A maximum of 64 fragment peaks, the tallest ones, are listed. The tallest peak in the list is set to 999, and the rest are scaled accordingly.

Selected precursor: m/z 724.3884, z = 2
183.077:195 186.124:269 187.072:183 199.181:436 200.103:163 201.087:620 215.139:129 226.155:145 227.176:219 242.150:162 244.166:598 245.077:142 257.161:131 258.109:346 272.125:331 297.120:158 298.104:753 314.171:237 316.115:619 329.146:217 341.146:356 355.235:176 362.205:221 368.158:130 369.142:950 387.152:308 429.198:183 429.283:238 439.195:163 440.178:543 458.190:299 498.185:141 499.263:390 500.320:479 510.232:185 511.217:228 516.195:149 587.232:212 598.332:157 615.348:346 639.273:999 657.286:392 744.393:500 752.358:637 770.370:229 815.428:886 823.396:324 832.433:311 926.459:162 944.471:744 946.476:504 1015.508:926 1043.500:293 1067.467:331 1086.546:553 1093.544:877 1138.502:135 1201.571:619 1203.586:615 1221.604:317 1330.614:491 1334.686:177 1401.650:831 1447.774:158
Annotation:
362.205	y3
499.263	y4
598.332	y5
832.433	y7
946.476	y8
1093.544	y9
1221.604	y10
1334.686	y11
227.176	b2
355.235	b3
257.161	y2-H2O
1203.586	y10-H2O
199.181	a2
1447.774	p
Matches:
#1 ILQFNSFVHSQK 99%
Modified residues: none
Chemical formula: C67H102N18O18
Calculated mass: 1446.7619 Da
Share of listed intensity explained: 20%
Bonds covered: 8 of 11
From protein: Nucleoporin NUP82 (NUP82, P40368)
Residues whose order the peaks leave open: S6-F7, S10-K12

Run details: Source species: Saccharomyces cerevisiae. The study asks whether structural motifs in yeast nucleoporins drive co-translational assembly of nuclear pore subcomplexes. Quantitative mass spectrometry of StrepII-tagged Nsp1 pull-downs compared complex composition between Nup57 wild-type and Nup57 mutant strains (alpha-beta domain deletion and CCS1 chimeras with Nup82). Experimental condition: material: affinity pull-down eluate. Proteolysis: trypsin. The instrument in this experiment was Orbitrap Fusion Lumos. These are deconvoluted peaks, so an ion of higher charge, the precursor included, can appear at its 1+ m/z.